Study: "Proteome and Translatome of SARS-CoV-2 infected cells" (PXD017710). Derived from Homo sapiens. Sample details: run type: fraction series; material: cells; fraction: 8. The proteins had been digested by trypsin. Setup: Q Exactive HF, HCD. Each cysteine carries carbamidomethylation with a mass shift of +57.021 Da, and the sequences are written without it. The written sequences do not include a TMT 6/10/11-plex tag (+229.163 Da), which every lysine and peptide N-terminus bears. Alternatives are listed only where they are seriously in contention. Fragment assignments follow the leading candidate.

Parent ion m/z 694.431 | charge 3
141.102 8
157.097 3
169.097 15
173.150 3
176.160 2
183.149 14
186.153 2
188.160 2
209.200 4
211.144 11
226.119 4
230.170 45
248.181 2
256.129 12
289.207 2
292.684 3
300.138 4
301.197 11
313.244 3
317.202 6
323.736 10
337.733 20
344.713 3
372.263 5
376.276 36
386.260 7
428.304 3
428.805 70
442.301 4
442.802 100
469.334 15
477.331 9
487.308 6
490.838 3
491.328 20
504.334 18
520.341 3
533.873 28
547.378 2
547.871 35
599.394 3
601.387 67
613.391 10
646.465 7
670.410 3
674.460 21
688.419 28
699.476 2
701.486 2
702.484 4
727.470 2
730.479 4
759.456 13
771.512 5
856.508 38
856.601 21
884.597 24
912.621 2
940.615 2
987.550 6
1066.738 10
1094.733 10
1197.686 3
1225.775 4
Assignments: 442.802 [b4^2] | 601.387 [y3] | 230.170 [whole tag] | 856.508 [y6] | 376.276 [y1] | 547.871 [b6^2] | 688.419 [y4] | 884.597 [b4] | 856.601 [a4] | 674.460 [b2] | 491.328 [b5^2] | 337.733 [b2^2] | 504.334 [y2] | 169.097 [internal PA] | 183.149 [internal PI-28] | 759.456 [y5] | 256.129 [internal PAS] | 211.144 [internal PI] | 301.197 [y3^2] | 1094.733 [b6] | 613.391 [b7^2] | 1066.738 [a6] | 141.102 [internal PA-28] | 386.260 [b3^2] | 646.465 [a2] | 487.308 [y2-17] | 987.550 [y7] | 317.202 [b1] | 771.512 [b3] | 1225.775 [b7] | 226.119 [internal PQ] | 300.138 [internal MPA] | 292.684 [y3-17^2] | 670.410 [y4-18] | 1197.686 [y9] | 344.713 [y4^2] | 289.207 [a1]
Candidate sequences:
* SKPIPIMPASPQK (confidence 99%)
Modified residues: only the fixed ones | Theoretical neutral mass: 2080.2687 Da | Bonds covered: 12 of 12 | Organism: Homo sapiens